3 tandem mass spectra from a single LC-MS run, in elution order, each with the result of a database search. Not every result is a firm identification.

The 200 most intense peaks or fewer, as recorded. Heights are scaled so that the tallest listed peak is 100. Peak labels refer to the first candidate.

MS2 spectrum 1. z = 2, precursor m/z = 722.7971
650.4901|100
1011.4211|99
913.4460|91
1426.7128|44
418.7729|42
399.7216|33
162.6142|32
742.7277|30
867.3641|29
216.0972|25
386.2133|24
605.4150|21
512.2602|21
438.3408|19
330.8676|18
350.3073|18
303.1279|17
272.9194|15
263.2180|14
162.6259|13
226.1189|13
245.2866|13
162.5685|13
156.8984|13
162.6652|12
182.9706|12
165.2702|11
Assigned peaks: 1011.4211 -> y10 | 913.4460 -> y10-H3PO4 | 867.3641 -> y8 | 216.0972 -> b2 | 386.2133 -> y3 | 512.2602 -> y5-H3PO4 | 303.1279 -> b3
ID: TNSMGSSGLGS(ph)PNR
Estimated confidence: 85%
Molecular formula: C52H90N19O25PS
Precursor mass error: -1.2 ppm
Backbone bonds with an ion: 5 of 13
Observed mass: 1443.580 Da

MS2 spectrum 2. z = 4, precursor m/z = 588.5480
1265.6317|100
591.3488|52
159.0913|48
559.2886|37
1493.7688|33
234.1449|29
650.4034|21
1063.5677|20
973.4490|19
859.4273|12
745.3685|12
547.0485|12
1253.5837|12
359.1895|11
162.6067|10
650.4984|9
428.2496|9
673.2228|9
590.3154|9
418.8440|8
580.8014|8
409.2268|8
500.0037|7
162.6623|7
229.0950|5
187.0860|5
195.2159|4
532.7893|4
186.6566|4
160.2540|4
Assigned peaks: 1265.6317 -> y11 | 591.3488 -> y5 | 159.0913 -> W immonium | 559.2886 -> b5 | 234.1449 -> y2 | 1063.5677 -> y9 | 973.4490 -> b8 | 745.3685 -> b6 | 428.2496 -> b4 | 580.8014 -> y10-H2O^2
ID: KLGEMWNNLSDSEKQPFLSK
Estimated confidence: 90%
Molecular formula: C104H163N27O33S
Precursor mass error: +0.1 ppm
Backbone bonds with an ion: 8 of 19
Observed mass: 2350.163 Da

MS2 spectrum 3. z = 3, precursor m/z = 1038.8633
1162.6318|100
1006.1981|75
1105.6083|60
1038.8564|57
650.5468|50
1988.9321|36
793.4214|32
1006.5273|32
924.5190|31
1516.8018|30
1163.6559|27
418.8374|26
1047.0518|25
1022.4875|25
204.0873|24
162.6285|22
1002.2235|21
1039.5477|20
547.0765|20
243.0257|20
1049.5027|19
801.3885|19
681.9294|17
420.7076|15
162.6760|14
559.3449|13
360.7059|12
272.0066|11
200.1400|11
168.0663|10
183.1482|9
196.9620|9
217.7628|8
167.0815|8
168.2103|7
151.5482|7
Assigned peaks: 1162.6318 -> y12 | 1006.1981 -> precursor-H3PO4^3 | 1105.6083 -> y11 | 1038.8564 -> precursor^3 | 793.4214 -> y17-H3PO4^2 | 1006.5273 -> precursor-H3PO4^3 isotope | 924.5190 -> b9-H3PO4 | 1516.8018 -> y16 | 1047.0518 -> y21^2 | 1022.4875 -> b9 | 200.1400 -> b2
ID: KASIS(ph)ELNVPIAKS(ph)PSAVGPILTSSSATTK
Estimated confidence: 30%
Alternatives: KAS(ph)ISELNVPIAKS(ph)PSAVGPILTSSSATTK (25%)
Positional isomers that this scan does not fully resolve.
Observed mass: 3113.568 Da

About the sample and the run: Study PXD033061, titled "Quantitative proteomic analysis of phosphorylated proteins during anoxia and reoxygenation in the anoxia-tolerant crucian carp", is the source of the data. The sample was sourced from Carassius carassius. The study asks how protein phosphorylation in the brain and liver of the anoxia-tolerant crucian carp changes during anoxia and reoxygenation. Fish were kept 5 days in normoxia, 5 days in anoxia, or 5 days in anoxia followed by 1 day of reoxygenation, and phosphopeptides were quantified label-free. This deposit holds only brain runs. The sample: material: brain; extract: phosphopeptides (TiO2 enrichment). The proteins were cleaved with trypsin. Analysis was carried out on Q Exactive.